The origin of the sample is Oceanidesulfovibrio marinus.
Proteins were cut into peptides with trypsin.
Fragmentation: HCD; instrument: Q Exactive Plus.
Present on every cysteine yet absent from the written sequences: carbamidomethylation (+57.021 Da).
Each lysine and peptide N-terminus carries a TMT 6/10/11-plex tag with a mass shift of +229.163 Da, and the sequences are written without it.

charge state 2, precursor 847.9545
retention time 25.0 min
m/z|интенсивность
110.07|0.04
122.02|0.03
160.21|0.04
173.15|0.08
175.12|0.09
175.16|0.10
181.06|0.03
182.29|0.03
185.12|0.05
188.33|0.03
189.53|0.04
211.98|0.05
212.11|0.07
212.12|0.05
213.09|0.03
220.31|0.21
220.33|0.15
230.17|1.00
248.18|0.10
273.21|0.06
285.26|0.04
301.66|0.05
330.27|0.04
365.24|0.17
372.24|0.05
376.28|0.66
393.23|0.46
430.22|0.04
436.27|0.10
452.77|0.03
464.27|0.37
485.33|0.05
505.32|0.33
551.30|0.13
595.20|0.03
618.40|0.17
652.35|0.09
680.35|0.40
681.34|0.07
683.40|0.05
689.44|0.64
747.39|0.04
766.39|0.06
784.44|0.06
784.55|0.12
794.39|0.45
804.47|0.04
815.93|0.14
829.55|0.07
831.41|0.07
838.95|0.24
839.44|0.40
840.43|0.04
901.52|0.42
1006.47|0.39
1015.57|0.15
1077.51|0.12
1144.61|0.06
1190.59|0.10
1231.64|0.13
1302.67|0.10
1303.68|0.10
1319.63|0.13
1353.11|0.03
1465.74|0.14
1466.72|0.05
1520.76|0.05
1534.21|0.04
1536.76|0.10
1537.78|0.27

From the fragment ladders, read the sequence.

For the precursor at m/z 847.9545 in charge state 2+, the neutral mass is 1693.894 Da.

Starting from water plus a proton (19.018), the y series reads from the C-terminus:
y1 376.28: +357.26 = K(+229.16)
y2 505.32: +129.04 = E
y3 618.40: +113.08 = L/I
y4 689.44: +71.04 = A
y5 804.47: +115.03 = D
y6 901.52: +97.05 = P
y7 1015.57: +114.05 = N
y8 1144.61: +129.04 = E
y9 1231.64: +87.03 = S
y10 1302.67: +71.03 = A
Subtract the last y ion from the whole peptide (MH+): 392.23 = Y with the terminal +229.16

b-ion series, N-terminus onward, starting at 1.007 (a proton):
b1 393.23: +392.22 = Y with the terminal +229.16
b2 464.27: +71.04 = A
b3 551.30: +87.03 = S
b4 680.35: +129.05 = E
b5 794.39: +114.04 = N
b7 1006.47: +212.08 = maybe D + P; order not shown
b8 1077.51: +71.04 = A
b9 1190.59: +113.08 = L/I
b10 1319.63: +129.04 = E
The whole peptide (MH+ - H2O) lies 357.26 above the last b ion, matching K(+229.16)

The peptide comes out as YASENPDAIEK, calculated mass 1693.893 Da. The masses do not tell L from I, so that choice is not read from the ladders.

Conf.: confident, 99%
Fragment assignments: {"213.09": "internal PD", "230.17": "tag ion", "365.24": "a1", "376.28": "y1", "393.23": "b1", "436.27": "a2", "464.27": "b2", "505.32": "y2", "551.30": "b3", "618.40": "y3", "652.35": "a4", "680.35": "b4", "689.44": "y4", "766.39": "a5", "794.39": "b5", "804.47": "y5", "838.95": "precursor-H2O++", "839.44": "precursor-NH3++", "901.52": "y6", "1006.47": "b7", "1015.57": "y7", "1077.51": "b8", "1144.61": "y8", "1190.59": "b9", "1231.64": "y9", "1302.67": "y10", "1303.68": "y10 isotope", "1319.63": "b10"}